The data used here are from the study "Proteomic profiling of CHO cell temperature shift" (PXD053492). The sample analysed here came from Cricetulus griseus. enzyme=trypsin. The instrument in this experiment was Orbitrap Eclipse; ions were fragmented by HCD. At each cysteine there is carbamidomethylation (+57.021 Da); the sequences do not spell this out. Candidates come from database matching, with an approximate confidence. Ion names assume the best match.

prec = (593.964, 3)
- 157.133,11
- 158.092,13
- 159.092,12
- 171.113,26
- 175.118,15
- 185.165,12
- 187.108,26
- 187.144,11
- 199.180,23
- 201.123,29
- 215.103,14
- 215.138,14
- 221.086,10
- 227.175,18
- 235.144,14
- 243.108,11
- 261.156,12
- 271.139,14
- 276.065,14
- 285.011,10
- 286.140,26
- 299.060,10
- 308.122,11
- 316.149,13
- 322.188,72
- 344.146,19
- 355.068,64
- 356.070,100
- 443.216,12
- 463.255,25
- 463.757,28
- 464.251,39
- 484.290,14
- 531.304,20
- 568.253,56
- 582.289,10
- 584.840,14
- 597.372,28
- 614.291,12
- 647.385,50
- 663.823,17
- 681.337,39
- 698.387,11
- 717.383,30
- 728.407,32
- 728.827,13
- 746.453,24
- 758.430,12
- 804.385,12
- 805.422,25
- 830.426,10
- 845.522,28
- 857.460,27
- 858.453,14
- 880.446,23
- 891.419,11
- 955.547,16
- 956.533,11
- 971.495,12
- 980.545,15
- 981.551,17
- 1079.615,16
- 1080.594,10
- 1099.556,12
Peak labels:
y1: 175.118
y2: 322.188
y4: 568.253
y5: 681.337
b4: 484.290
b5: 597.372
b6: 728.407
b7: 857.460
b8: 971.495
b9: 1099.556
y1-NH3: 158.092
b11-NH3^2+: 663.823
Match: IRVDIMENQIMDFR
Conf.: 0.99
Alternatives: none in contention
Elemental formula: C76H126N22O23S2 | Matched intensity: 25% | Bonds covered: 9 of 13 | Precursor neutral mass: 1778.870 Da